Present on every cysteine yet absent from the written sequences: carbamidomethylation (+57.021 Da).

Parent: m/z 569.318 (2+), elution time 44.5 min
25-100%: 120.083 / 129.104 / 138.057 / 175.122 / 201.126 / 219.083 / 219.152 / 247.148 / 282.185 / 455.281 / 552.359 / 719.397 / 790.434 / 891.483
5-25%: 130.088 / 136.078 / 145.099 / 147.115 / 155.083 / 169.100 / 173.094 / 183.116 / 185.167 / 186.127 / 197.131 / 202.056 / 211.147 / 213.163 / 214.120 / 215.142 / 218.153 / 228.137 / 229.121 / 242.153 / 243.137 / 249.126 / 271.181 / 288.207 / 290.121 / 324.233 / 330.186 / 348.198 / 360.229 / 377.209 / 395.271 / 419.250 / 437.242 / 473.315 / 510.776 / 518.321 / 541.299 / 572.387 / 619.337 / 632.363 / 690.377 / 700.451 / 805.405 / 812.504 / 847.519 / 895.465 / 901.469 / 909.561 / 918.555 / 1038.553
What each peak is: 891.48: y(8), 120.08: F immonium, 219.15: a(2), 175.12: y(1), 719.40: y(6), 790.43: y(7), 247.15: b(2), 510.78: y(9)-H2O 2+, 288.21: y(2), 155.08: TA-H2O internal, 271.18: y(2)-NH3, 419.25: y(3), 632.36: y(5), 145.10: TA-CO internal, 1038.55: y(9), 330.19: b(3)-H2O, 186.13: NV-CO internal, 348.20: b(3), 173.09: TA internal, 249.13: FT internal, 437.24: y(8)-H2O 2+, 518.32: y(4), 214.12: NV internal
Top hit: VFTASNVMIR [firm]
Modified residues: none; Theoretical neutral mass: 1136.6012 Da; Intensity explained: 50%; Bonds covered: 9 of 9; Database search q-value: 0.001; Measured neutral mass: 1136.621 Da; Order not fixed by the main ion series: none

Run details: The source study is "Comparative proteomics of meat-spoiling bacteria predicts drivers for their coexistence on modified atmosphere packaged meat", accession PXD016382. The sample: material: bacterial cells; medium: meat simulation medium; time: exponential growth phase. Digestion protease: trypsin. Mass spectrometer Q Exactive HF-X, fragmentation HCD.